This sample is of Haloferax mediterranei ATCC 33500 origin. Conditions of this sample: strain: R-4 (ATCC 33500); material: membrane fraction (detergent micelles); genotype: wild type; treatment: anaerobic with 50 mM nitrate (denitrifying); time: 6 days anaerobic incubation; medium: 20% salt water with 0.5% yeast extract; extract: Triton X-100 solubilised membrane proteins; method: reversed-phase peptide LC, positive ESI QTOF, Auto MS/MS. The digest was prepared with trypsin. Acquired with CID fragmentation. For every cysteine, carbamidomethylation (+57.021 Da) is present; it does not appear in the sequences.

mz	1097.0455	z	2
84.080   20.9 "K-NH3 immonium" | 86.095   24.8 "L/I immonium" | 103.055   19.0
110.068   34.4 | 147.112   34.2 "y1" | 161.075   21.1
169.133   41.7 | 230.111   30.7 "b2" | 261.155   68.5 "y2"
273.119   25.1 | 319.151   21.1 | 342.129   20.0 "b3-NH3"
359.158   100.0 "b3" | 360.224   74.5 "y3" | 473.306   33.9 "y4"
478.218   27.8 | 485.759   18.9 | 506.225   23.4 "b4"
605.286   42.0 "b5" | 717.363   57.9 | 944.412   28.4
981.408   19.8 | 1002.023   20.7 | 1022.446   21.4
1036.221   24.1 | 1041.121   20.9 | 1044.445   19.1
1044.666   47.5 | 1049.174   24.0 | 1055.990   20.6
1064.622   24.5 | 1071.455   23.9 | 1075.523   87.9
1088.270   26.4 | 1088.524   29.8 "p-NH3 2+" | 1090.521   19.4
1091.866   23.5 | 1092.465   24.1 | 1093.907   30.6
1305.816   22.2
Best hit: TQEFVDELDDK[Carbamyl]LDEIVNK (prob. 0.40)
Measured neutral mass: 2192.076 Da